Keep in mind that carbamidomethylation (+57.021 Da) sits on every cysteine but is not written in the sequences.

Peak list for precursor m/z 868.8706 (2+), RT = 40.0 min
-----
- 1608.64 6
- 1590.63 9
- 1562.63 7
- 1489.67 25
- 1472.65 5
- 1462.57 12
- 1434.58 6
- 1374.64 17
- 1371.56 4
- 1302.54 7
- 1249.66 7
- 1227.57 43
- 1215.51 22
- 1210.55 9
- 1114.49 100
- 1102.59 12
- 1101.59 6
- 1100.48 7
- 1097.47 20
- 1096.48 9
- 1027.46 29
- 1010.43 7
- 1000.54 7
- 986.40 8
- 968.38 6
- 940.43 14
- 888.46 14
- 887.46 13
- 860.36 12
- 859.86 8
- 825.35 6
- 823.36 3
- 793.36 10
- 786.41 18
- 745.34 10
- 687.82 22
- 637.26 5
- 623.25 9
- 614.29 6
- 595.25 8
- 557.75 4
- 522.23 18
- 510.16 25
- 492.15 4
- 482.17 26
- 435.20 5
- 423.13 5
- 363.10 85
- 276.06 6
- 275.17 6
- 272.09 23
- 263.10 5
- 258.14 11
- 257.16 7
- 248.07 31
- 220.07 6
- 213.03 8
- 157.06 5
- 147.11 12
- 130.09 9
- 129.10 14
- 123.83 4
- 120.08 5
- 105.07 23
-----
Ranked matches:
1. SCDFLSSFRDSCQK [high, 99%]
Mods: only the fixed ones; Backbone bonds with an ion: 13 of 13; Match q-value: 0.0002; Species: Homo sapiens; Precursor neutral mass: 1735.727 Da
Explained peaks:
ion	m/z
y9	1114.49
b3	363.10
y10	1227.57
b2	248.07
y8	1027.46
a4	482.17
b4	510.16
y12	1489.67
y11^2	687.82
b10	1215.51
y9-NH3	1097.47
y4	522.23
y11	1374.64
y7	940.43
y1-H2O	129.10
parent-NH3^2	860.36
y1	147.11
b12	1462.57
y2-NH3	258.14
y12^2	745.34
y6	793.36
b13	1590.63
y1-NH3	130.09
y10-NH3	1210.55
b5	623.25
y9-H2O	1096.48
parent-H2O^2	859.86
a5	595.25
b11	1302.54
y8-NH3	1010.43
b9	1100.48
a13	1562.63
y2-H2O	257.16
y13^2	825.35
internal CD	276.06
a12	1434.58
y10^2	614.29
a2	220.07
y2	275.17
internal CDF	423.13
y5	637.26
imm(F)	120.08
y3	435.20
y12-NH3	1472.65
internal DF	263.10
y9^2	557.75
b4-H2O	492.15

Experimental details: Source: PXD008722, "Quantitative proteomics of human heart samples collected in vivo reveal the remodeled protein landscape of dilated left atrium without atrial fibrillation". Taxonomy: Homo sapiens. Tissue homogenized, TCA precipitated, reduced/alkylated, Lys-C/trypsin in-solution digest, C18 SepPak desalting, high-pH reversed-phase prefractionation into 12 fractions; nano-LC C18 1 h gradient, Q Exactive HF, positive ESI, data-dependent Top12 HCD. Conditions of this sample: material: right atrium biopsy; clinical group: mitral valve regurgitation; fraction: 12. The digesting enzyme was trypsin. Ion dissociation was performed by HCD.